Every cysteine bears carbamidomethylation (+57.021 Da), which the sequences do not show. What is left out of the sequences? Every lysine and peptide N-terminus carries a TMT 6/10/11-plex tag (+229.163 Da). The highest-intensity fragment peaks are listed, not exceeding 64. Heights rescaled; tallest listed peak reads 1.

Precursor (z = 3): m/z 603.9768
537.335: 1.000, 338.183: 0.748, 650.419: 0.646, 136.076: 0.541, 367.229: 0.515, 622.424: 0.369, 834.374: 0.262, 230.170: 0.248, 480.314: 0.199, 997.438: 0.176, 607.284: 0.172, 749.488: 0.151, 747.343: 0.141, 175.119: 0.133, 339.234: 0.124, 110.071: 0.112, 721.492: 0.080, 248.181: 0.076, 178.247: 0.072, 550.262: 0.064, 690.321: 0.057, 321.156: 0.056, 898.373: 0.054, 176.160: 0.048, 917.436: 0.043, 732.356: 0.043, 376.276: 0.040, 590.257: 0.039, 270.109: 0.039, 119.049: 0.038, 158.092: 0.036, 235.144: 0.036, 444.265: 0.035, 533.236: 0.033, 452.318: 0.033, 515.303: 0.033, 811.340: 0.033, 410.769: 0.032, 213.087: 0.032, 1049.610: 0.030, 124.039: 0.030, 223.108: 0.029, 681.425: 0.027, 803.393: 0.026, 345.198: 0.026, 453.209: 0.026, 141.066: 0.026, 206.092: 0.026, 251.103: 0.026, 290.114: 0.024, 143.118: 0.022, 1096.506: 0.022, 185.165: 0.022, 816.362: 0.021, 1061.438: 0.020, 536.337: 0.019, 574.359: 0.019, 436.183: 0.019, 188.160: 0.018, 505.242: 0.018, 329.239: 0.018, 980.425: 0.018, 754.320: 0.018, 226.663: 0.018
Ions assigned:
  175.12 y1 +R
  338.18 y2 +Y
  453.21 y3 +D
  550.26 y4 +P
  607.28 y5 +G
  754.32 y6 +M[+15.9949]
  811.34 y7 +G
  898.37 y8 +S
  1061.44 y9 +Y
  367.23 b1 +H
  480.31 b2 +I
  537.34 b3 +G
  650.42 b4 +L
  749.49 b5 +V
  158.09 y1-NH3
  321.16 y2-NH3
  436.18 y3-NH3
  533.24 y4-NH3
  590.26 y5-NH3
  690.32 y6-CH4SO
  747.34 y7-CH4SO
  834.37 y8-CH4SO
  997.44 y9-CH4SO
  1096.51 y10-CH4SO
  339.23 a1
  452.32 a2
  622.42 a4
  721.49 a5
  213.09 PD internal
  223.11 YS-CO internal
  251.10 YS internal
  270.11 GPD internal
  110.07 imm. H
  136.08 imm. Y
  230.17 intact tag
Ranking:
1. HIGLVYSGM[+15.9949]GPDYR: very high, 99%
Formula: C78[13C]4H125N20[15N]O23S
Precursor error: +0.2 ppm
Share of listed intensity explained: 87%
Cleavages seen: 13 of 13
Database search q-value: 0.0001
Source protein: Proteasome subunit alpha type-2 (PSMA2, P25787)
Residues: 71-84
Measured neutral mass: 1808.909 Da

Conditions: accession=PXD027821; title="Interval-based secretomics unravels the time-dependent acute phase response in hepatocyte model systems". Biological source: Homo sapiens. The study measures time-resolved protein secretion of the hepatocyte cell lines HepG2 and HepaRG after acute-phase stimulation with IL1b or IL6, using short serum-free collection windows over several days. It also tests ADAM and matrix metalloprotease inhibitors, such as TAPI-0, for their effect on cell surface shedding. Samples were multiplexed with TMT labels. The protease here was trypsin. Acquired on Q Exactive.